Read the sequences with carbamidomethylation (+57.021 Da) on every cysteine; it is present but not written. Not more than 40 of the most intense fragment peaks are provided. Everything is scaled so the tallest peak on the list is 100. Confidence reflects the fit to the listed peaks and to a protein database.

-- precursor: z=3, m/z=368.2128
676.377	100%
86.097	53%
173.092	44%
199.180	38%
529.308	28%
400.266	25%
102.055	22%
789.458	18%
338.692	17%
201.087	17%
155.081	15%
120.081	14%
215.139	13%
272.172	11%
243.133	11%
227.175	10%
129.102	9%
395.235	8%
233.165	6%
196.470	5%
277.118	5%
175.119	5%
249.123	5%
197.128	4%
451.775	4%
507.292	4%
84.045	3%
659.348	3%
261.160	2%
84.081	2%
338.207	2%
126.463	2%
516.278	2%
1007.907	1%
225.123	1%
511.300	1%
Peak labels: y1 +R (175.119); y2 +P (272.172); y3 +K (400.266); y4 +E (529.308); y5 +F (676.377); y5(2+) (338.692); y6 +I (789.458); y6(2+) (395.235); y7(2+) +L (451.775); b2 +AE (201.087); y4-H2O (511.300); y5-NH3 (659.348); y8-H2O(2+) (507.292); a2 (173.092); int(LI-CO) (199.180); int(EL-CO) (215.139); int(EL-H2O) (225.123); int(LI) (227.175); int(IF-CO) (233.165); int(EL) (243.133); int(FE-CO) (249.123); int(IF) (261.160); int(FE) (277.118); E-H2O immonium (84.045); K-NH3 immonium (84.081); L/I immonium (86.097); E immonium (102.055); F immonium (120.081)
Sequence: AELIFEKPR
Confidence in the match: almost certain, 99%
Lower-ranked matches: none found
Elemental formula: C51H83N13O14
Monoisotopic mass: 1101.6182 Da
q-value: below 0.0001
From protein: Uncharacterized protein (SMACR_03706, A0A8S8ZZQ9)
Protein's organism: Sordaria macrospora
Neutral mass: 1101.617 Da

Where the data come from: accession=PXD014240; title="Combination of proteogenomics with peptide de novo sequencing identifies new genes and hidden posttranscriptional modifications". Origin (species): Sordaria macrospora. The proteins underwent trypsin digestion.